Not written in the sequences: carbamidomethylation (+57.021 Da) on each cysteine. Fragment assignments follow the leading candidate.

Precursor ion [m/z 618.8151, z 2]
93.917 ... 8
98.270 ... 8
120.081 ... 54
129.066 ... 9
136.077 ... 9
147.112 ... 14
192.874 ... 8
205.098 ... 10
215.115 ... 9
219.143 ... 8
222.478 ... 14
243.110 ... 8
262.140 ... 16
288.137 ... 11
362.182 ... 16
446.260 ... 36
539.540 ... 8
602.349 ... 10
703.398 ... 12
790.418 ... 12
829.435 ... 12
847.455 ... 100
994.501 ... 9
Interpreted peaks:
ion	m/z
y1 +K	147.112
y2 +D	262.140
y4 +AL	446.260
y6 +GV	602.349
y7 +T	703.398
y8 +S	790.418
y9 +G	847.455
y10 +F	994.501
b2 +GA	129.066
b4 +GG	243.110
y9-H2O	829.435
a4	215.115
int(GF)	205.098
imm F	120.081
Leading candidate: GAGGFGSTGVALDK, 99%
PTMs: none | Precursor mass error: +0.8 ppm | Share of listed intensity explained: 78% | Cleavages seen: 9 of 13 | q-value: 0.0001 | Residues whose order the peaks leave open: G1-A2, G9-V10, A11-L12

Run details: The sample comes from Verticillium dahliae JR2. Recorded for this sample: strain: JR2; material: mycelium; medium: potato dextrose medium; time: 72 h growth; extract: GFP-Trap affinity pull-down. Digestion was done with trypsin. Instrument for these spectra: Q Exactive HF. The peak lists were processed by MaxQuant, which moves fragments of known charge to their 1+ m/z.